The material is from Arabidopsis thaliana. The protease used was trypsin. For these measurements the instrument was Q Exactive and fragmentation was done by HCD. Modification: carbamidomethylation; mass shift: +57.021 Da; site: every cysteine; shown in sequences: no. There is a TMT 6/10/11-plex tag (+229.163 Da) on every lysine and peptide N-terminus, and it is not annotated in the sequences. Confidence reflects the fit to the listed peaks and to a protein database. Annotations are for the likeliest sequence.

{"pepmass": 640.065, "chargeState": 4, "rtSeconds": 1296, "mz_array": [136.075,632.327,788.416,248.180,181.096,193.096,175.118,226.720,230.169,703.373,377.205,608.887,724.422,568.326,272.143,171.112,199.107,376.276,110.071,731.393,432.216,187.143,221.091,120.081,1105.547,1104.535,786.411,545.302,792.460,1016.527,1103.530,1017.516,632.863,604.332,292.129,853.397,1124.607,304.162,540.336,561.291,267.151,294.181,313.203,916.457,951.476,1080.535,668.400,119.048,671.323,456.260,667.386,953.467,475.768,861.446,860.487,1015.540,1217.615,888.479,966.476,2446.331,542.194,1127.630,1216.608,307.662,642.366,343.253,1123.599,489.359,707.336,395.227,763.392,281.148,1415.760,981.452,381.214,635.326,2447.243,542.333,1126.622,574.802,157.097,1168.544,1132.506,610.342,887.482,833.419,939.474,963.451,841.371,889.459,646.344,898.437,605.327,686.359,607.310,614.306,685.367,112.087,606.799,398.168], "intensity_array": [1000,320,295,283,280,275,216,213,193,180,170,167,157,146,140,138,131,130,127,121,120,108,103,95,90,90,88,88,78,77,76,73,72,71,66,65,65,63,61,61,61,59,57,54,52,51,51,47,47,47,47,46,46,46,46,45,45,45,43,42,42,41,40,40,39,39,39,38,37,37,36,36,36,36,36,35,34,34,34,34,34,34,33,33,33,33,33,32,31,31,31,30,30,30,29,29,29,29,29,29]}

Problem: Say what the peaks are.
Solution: 112.087 = imm R-NH3 | 136.075 = imm Y | 175.118 = y(1) | 230.169 = whole tag | 304.162 = y(2) | 377.205 = b(1) | 432.216 = y(3) | 545.302 = y(4) | 561.291 = b(3) | 568.326 = b(4)-CH4SO | 604.332 = a(4) | 605.327 = a(4) 13C | 614.306 = b(4)-H2O | 632.327 = b(4) | 646.344 = y(5) | 667.386 = b(5)-CH4SO | 685.367 = y(6)-H2O | 703.373 = y(6) | 724.422 = b(6)-CH4SO | 731.393 = b(5) | 786.411 = y(7)-CH4SO | 788.416 = b(6) | 887.482 = b(7)-CH4SO | 951.476 = b(7) | 963.451 = y(17)²⁺ | 1015.540 = b(8)-CH4SO | 1103.530 = y(10)-CH4SO | 1104.535 = y(10)-CH4SO 13C | 1105.547 = y(10)-CH4SO 13C2 | 1216.608 = y(11)-CH4SO | 1217.615 = y(11)-CH4SO 13C

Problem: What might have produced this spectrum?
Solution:
* M[+15.9949]PSAVGYQPTLSTEM[+15.9949]GTLQER (confidence 99%)

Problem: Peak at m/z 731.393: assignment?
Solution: The ion at m/z 731.393 is b(5), corresponding to the first 5 residues (MPSAV), charge 1+.